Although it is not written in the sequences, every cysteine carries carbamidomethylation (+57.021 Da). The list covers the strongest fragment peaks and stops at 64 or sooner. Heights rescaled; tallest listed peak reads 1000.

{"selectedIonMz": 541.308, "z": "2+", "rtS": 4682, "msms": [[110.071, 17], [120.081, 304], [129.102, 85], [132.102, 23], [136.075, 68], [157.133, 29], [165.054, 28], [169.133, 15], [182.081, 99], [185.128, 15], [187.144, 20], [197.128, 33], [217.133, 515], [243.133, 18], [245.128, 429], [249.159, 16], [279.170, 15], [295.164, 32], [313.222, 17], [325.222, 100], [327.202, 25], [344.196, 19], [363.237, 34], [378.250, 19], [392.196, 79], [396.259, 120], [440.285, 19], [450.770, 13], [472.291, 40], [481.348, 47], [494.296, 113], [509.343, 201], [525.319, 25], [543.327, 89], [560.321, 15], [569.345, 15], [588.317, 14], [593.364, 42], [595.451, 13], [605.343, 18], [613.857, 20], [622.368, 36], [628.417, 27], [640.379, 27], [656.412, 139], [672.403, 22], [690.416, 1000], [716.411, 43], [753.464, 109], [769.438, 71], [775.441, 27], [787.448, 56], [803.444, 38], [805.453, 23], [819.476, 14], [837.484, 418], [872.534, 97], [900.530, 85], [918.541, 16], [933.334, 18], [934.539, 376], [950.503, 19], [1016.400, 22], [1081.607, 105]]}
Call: FPFPVKALY (0.99)
Modifications: none | Elemental formula: C57H80N10O11 | Monoisotopic mass: 1080.6008 Da | Share of listed intensity explained: 82% | Protein match: Fanconi anemia group D2 protein (FANCD2, Q9BXW9) | Location: 676-684 | Measured neutral mass: 1080.601 Da
Matched peaks: 120.081 = imm. F; 136.075 = imm. Y; 157.133 = int(AL-CO); 169.133 = int(PV-CO); 182.081 = y1; 185.128 = int(AL); 197.128 = int(PV); 217.133 = a2; 245.128 = b2; 295.164 = y2; 313.222 = int(KAL); 325.222 = int(PVK); 344.196 = int(FPV); 392.196 = b3; 396.259 = int(PVKA); 450.770 = b8 2+; 472.291 = int(FPVK); 494.296 = y4; 509.343 = int(PVKAL); 560.321 = a5; 569.345 = int(PFPVK); 588.317 = b5; 593.364 = y5; 640.379 = int(PFPVKA); 690.416 = y6; 716.411 = b6; 769.438 = b7-H2O; 787.448 = b7; 837.484 = y7; 872.534 = a8; 900.530 = b8; 934.539 = y8; 1081.607 = precursor

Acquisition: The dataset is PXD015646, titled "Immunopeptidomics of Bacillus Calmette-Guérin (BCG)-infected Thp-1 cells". Sample details: organism: Homo sapiens infected with Mycobacterium bovis BCG; strain: THP-1; material: macrophage-like cells (PMA-differentiated); treatment: infection with BCG-GFP; extract: HLA class I-bound peptides (W6/32 immunoprecipitation); fraction: pooled even HPLC fractions. Measurement was carried out with no protease digestion. Instrument = Orbitrap Fusion Lumos.